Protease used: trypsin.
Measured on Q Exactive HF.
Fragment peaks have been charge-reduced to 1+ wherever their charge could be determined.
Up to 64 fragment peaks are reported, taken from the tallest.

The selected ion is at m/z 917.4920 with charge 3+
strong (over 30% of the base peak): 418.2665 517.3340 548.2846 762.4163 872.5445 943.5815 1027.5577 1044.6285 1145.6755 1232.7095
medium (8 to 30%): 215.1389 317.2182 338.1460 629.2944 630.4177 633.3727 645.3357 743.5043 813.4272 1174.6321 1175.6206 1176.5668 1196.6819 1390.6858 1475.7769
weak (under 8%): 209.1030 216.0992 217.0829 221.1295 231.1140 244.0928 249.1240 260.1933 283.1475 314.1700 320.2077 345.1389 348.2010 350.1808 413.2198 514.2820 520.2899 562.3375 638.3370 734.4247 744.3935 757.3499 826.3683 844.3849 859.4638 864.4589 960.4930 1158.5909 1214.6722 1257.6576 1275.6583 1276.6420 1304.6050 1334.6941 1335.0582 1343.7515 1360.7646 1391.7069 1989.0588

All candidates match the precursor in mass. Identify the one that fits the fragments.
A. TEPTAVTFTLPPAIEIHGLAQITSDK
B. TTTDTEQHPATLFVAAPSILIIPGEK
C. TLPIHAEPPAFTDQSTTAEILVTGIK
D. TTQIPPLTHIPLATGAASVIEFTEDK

C: TLPIHAEPPAFTDQSTTAEILVTGIK.

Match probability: 99%
Assignments:
m/z 209.10: internal-HA
m/z 215.14: b2
m/z 216.10: internal-QS
m/z 217.08: internal-TD
m/z 221.13: internal-FT-CO
m/z 231.11: internal-FT-H2O
m/z 244.09: internal-DQ
m/z 249.12: internal-FT
m/z 260.19: y2
m/z 314.17: internal-AEI
m/z 317.22: y3
m/z 338.15: internal-HAE
m/z 345.14: internal-TDQ
m/z 348.20: internal-PIH
m/z 413.22: internal-PPAF
m/z 418.27: y4
m/z 514.28: b10++
m/z 517.33: y5
m/z 548.28: internal-PIHAE
m/z 562.34: b5
m/z 629.29: internal-PPAFTD
m/z 630.42: y6
m/z 633.37: b6
m/z 638.34: b12++
m/z 645.34: internal-PIHAEP
m/z 743.50: y7
m/z 744.39: b7-H2O
m/z 762.42: b7
m/z 859.46: b8
m/z 872.54: y8
m/z 943.58: y9
m/z 1027.56: b10
m/z 1044.63: y10
m/z 1145.68: y11
m/z 1158.59: b22-NH3++
m/z 1174.63: b11
m/z 1232.71: y12
m/z 1257.66: b12-H2O
m/z 1275.66: b12
m/z 1343.75: y13-NH3
m/z 1360.76: y13
m/z 1390.69: b13
m/z 1475.78: y14
m/z 1989.06: y19